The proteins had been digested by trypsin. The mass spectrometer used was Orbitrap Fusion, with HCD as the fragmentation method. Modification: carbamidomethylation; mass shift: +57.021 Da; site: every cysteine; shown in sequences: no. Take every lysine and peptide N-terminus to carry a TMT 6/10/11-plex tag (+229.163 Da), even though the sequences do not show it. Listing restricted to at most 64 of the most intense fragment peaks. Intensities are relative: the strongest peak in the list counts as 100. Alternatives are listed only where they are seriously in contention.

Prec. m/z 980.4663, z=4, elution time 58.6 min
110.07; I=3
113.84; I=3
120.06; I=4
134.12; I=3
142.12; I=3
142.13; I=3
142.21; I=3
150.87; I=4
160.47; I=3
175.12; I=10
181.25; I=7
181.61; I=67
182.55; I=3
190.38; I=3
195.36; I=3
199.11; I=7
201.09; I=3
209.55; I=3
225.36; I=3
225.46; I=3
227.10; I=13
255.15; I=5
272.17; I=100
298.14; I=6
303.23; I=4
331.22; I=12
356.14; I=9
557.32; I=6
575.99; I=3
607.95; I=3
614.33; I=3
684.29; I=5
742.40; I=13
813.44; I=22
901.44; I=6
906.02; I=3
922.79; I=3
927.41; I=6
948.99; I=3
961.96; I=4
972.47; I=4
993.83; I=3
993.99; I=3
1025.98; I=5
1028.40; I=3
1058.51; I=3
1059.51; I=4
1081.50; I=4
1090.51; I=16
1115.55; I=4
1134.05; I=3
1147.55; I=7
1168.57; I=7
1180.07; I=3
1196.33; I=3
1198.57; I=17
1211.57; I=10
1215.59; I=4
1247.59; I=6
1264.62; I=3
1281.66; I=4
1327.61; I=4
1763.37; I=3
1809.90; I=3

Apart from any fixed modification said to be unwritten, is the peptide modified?
The answer is yes: oxidation on M12.

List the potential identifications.
TPEGQAPEEIIM[Oxidation]DQHEEIEAVEPEASAEQVDPR
Confidence in the match: firm, 98%
Other contenders: nothing close

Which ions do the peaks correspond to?
H immonium at 110.07, y1 at 175.12, int PE-CO at 199.11, int EA at 201.09, int PE at 227.10, y2-NH3 at 255.15, y2 at 272.17, int APE at 298.14, b1 at 331.22, int PEE at 356.14, b3 at 557.32, b4 at 614.33, b5 at 742.40, b6 at 813.44, y8 at 901.44, y9 at 972.47, b16++ at 1025.98, b17-H2O++ at 1081.50, b17++ at 1090.51, b9 at 1168.57, y11 at 1198.57, b19++ at 1211.57, b10-NH3 at 1264.62, b10 at 1281.66, y12 at 1327.61

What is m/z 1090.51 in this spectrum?
At m/z 1090.51: b17++, corresponding to the first 17 residues (TPEGQAPEEIIMDQHEE), charge 2+.